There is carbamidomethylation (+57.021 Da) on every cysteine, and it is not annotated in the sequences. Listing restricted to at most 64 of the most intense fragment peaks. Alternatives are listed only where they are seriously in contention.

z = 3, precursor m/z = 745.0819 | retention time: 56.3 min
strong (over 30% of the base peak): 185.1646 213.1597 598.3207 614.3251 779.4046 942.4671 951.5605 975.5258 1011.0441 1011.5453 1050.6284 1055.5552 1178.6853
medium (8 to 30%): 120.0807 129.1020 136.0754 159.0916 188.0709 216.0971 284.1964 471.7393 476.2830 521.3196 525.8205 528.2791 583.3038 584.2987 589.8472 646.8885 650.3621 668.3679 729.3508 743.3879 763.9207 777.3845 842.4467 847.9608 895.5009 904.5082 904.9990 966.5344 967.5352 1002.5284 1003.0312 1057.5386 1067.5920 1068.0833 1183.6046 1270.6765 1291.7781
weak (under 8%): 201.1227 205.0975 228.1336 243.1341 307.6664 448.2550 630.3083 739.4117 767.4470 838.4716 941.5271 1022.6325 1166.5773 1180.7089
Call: VLAPTRELAVQIYEEARKF
Conf.: 99%
Theoretical neutral mass: 2232.2267 Da
Share of listed intensity explained: 68%
Cleavages seen: 11 of 18
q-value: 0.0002
Neutral mass: 2232.224 Da
Residues whose order the peaks leave open: P4-E7, L8-A9, A16-F19
Labelled peaks: 942.4671 y7, 1011.5453 y17^2+ iso1, 185.1646 a2, 213.1597 b2, 1050.6284 b10, 951.5605 b9, 1178.6853 b11, 1011.0441 y17^2+, 1055.5552 y8, 779.4046 y6, 975.5258 y16^2+, 650.3621 y5, 1183.6046 y9, 284.1964 b3, 120.0807 imm F, 521.3196 y4, 589.8472 b11^2+, 136.0754 imm Y, 471.7393 y7^2+, 525.8205 b10^2+, 1067.5920 y18^2+, 476.2830 b9^2+, 847.9608 b15-H2O^2+, 1003.0312 y17-NH3^2+ iso1, 1291.7781 b12, 583.3038 y9-H2O^2+, 668.3679 PTRELA internal, 528.2791 y8^2+, 1002.5284 y17-NH3^2+, 739.4117 prec-NH3^3+, 228.1336 VQ internal, 1022.6325 a10, 767.4470 b7, 1166.5773 y9-NH3, 243.1341 EL internal

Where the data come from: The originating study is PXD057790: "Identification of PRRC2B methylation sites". Taxonomy: Homo sapiens. Sample conditions: strain: HEK 293T; extract: chymotrypsin digest. Proteolytic enzyme: chymotrypsin. Instrument: Q Exactive; fragmentation: HCD.